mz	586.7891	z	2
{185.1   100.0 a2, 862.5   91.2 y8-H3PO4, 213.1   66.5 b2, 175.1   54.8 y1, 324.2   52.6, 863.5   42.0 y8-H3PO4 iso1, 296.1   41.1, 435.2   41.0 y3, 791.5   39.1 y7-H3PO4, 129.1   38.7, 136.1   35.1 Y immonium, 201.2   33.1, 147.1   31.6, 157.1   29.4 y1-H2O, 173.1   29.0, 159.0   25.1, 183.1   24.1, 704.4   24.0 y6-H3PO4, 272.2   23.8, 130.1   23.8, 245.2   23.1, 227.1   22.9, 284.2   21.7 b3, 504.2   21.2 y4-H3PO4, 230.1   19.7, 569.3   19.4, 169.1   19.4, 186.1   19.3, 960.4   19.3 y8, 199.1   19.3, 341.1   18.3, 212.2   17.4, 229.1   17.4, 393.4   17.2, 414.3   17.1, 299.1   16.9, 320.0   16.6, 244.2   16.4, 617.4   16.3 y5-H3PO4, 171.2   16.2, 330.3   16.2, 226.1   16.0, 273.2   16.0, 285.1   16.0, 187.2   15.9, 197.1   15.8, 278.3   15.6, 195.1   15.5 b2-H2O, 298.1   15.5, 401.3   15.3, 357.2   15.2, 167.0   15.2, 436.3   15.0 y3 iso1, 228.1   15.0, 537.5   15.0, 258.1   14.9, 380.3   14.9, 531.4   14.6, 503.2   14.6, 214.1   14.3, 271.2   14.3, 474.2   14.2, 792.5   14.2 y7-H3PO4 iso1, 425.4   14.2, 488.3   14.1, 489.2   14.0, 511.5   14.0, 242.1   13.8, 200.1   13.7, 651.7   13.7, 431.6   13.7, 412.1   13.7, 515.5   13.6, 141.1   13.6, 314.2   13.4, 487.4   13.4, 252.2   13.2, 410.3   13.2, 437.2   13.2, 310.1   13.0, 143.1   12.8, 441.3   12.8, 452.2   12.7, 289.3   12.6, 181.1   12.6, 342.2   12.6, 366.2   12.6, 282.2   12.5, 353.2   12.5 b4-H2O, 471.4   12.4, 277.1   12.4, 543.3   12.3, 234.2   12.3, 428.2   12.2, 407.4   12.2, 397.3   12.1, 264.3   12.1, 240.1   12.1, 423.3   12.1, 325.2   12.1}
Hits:
1. VLASSLS[Phospho]PYR (strong)
Mods: phosphorylation on S7
Formula: C49H82N13O18P
Precursor mass error: -0.2 ppm
Backbone bonds with an ion: 4 of 9
Protein match: Serine-rich coiled-coil domain-containing protein 1 (Ccser1, Q8C0C4)
Protein positions: 440-449
Species: Mus musculus

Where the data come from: In terms of species, the sample is from Mus musculus. Which instrument? Orbitrap Fusion Lumos. Fragment masses are of low resolution, good to about 0.5 m/z.